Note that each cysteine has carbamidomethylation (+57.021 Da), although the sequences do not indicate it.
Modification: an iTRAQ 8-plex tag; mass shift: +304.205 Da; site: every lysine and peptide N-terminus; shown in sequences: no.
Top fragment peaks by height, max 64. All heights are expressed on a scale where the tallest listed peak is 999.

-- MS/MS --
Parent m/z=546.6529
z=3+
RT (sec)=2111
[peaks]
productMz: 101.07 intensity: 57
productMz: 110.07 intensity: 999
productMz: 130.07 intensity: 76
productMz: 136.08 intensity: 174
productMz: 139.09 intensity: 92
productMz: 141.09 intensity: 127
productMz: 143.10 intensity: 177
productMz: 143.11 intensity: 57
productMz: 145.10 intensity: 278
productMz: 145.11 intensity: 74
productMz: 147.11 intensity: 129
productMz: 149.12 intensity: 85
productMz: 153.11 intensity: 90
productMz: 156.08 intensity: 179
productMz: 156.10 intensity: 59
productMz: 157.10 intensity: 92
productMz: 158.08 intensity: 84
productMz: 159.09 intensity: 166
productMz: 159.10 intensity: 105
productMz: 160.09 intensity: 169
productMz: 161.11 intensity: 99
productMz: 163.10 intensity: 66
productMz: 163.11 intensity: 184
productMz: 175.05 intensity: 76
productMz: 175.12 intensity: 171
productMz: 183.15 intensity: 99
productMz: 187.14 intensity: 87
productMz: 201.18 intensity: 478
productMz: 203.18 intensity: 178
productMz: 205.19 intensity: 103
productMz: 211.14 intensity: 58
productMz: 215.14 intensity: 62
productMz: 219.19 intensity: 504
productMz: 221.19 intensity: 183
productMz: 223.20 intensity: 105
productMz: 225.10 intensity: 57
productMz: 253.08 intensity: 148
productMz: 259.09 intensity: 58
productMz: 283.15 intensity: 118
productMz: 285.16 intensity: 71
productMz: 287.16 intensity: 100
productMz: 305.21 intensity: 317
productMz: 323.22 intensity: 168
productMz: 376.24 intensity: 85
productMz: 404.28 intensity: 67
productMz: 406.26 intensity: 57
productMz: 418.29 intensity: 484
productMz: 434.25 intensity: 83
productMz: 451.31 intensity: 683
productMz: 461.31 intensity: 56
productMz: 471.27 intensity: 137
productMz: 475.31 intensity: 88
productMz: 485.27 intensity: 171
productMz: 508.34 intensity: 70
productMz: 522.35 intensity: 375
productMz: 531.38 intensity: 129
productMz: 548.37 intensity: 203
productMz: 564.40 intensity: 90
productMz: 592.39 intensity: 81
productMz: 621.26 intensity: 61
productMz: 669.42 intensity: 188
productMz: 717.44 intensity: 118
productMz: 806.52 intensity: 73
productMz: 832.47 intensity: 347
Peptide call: LIADDHFAK (prob. 99%)
Mods: only the fixed ones
Theoretical neutral mass: 1636.9398 Da
Matched intensity: 34%
Observed mass: 1636.937 Da
Fragment matches:
* 110.07 = imm(H)
* 418.29 = b1
* 451.31 = y1
* 485.27 = b6^2+
* 522.35 = y2
* 531.38 = b2
* 669.42 = y3
* 717.44 = b4
* 832.47 = b5

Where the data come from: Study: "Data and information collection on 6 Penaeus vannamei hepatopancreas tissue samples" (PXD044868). Biological source: Penaeus vannamei. Conditions of this sample: material: hepatopancreas; treatment: white spot syndrome virus infection; time: 12 h post infection. enzyme=trypsin. Measured on Q Exactive HF.